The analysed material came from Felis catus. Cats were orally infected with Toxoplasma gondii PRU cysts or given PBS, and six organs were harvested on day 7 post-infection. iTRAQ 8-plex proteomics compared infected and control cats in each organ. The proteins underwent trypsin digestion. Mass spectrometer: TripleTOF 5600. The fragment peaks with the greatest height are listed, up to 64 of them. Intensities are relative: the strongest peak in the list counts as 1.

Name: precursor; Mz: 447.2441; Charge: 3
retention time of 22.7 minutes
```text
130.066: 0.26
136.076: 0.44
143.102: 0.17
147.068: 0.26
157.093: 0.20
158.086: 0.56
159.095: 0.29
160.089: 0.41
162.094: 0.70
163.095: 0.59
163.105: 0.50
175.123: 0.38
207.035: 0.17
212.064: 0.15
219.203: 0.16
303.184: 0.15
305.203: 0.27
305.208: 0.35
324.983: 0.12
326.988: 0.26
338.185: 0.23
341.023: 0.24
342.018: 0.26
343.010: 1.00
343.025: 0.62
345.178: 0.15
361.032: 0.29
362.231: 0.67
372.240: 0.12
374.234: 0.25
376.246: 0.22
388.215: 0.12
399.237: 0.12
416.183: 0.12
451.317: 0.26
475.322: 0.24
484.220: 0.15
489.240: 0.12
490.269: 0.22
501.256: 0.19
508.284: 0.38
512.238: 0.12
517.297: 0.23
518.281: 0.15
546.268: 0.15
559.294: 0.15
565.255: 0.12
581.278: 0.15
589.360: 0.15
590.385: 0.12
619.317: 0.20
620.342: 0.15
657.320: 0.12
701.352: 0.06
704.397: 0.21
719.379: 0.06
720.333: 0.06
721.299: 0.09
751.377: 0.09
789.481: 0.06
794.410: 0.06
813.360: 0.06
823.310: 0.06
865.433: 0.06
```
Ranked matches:
* [+304.2054]-GINDQGLYR (confidence 99%)
Monoisotopic mass: 1338.7199 Da; Precursor mass error: -7.0 ppm; Matched intensity: 20%; Backbone bonds with an ion: 7 of 8; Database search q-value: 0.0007; Observed mass: 1338.710 Da
Assigned peaks: 175.123 is y(1); 338.185 is y(2); 508.284 is y(4); 751.377 is y(6); 865.433 is y(7); 362.231 is b(1); 475.322 is b(2); 589.360 is b(3); 704.397 is b(4); 619.317 is y(5)-NH3; 136.076 is imm(Y)